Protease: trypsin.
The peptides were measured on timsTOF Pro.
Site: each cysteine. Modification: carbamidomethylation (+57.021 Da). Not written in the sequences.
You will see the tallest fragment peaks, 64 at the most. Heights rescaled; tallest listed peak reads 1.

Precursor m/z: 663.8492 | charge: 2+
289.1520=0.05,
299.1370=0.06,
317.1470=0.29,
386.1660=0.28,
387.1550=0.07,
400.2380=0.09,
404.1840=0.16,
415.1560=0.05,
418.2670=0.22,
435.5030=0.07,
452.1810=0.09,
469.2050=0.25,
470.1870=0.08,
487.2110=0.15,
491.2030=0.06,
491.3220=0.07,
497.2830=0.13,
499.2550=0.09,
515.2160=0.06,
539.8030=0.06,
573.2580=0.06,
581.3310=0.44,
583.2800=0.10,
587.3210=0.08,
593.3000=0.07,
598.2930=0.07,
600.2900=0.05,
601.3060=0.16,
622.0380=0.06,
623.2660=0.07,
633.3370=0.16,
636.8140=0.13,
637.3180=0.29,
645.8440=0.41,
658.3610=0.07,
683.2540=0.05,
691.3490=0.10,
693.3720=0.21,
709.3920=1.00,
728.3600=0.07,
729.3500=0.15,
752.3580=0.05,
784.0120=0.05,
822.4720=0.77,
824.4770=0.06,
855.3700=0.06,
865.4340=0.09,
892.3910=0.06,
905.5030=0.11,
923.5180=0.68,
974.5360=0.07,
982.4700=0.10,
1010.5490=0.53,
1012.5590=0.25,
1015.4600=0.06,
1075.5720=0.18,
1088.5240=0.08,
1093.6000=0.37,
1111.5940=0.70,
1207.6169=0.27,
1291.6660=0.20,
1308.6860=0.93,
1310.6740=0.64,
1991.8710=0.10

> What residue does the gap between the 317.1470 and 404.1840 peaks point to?
The gap comes to 87.0370. The residue that fits is serine (S), residue mass 87.0320.

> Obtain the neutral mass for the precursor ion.
It is 1325.684 Da, since (m/z − 1.00728) × 2 gives that value.

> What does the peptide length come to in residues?
It contains 12 residues.

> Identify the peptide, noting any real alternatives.
TNTSTIQYGLTK
Match probability: 99%

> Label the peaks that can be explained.
418.2670 y4+, 581.3310 y5+, 709.3920 y6+, 822.4720 y7+, 923.5180 y8+, 1010.5490 y9+, 1111.5940 y10+, 317.1470 b3+, 404.1840 b4+, 905.5030 y8-H2O+, 1093.6000 y10-H2O+, 1207.6169 y11-H2O+, 299.1370 b3-H2O+, 386.1660 b4-H2O+, 387.1550 b4-NH3+, 487.2110 b5-H2O+, 600.2900 b6-H2O+, 728.3600 b7-H2O+, 729.3500 b7-NH3+, 892.3910 b8-NH3+, 289.1520 a3+

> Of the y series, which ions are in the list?
y4, y5, y6, y7, y8, y9 and y10.

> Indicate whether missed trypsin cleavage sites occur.
No missed sites.

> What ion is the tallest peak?
m/z 709.3920: y6+, the last 6 residues (QYGLTK), charge 1+.